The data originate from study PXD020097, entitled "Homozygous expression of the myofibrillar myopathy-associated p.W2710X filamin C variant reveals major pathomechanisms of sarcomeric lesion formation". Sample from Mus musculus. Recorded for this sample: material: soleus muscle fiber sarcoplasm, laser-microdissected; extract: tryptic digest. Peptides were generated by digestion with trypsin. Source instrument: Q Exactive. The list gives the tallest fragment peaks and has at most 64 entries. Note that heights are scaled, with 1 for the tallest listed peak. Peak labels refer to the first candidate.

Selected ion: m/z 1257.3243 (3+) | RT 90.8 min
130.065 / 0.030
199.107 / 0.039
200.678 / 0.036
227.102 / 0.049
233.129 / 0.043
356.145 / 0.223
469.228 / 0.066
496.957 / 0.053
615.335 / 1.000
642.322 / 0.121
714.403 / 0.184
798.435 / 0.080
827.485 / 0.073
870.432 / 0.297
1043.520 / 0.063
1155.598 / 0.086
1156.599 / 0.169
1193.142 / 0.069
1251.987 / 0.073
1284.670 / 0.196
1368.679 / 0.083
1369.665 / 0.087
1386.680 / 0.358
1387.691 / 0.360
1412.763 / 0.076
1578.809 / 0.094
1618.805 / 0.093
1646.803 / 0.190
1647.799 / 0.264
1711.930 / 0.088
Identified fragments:
y5 615.335
y6 714.403
y7 827.485
y11 1284.670
y12 1412.763
y14 1711.930
b6 642.322
b8 870.432
b11 1155.598
b14 1386.680
b16 1646.803
b14-H2O 1368.679
b14-NH3 1369.665
a16 1618.805
int. PT 199.107
int. PE 227.102
int. PEE 356.145
int. PEEI 469.228
b14 iso1 1387.691
b16 iso1 1647.799
Sequence: RGDEIALDATISGSPYPTITWIKDENVIVPEEIK, 90%
PTMs: none | Molecular formula: C169H269N41O56 | Calculated mass: 3768.9462 Da | Precursor error: +1.3 ppm | Intensity explained: 85% | Backbone bonds with an ion: 11 of 33 | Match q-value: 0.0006 | Protein match: Titin (Ttn, A2ASS6) | Protein positions: 16482-16515 | Order not fixed by the main ion series: R1-A6, L7-D8, A9-I11, S12-S14, P15-Y16, P17-T20, W21-I22, D24-V27, P30-K34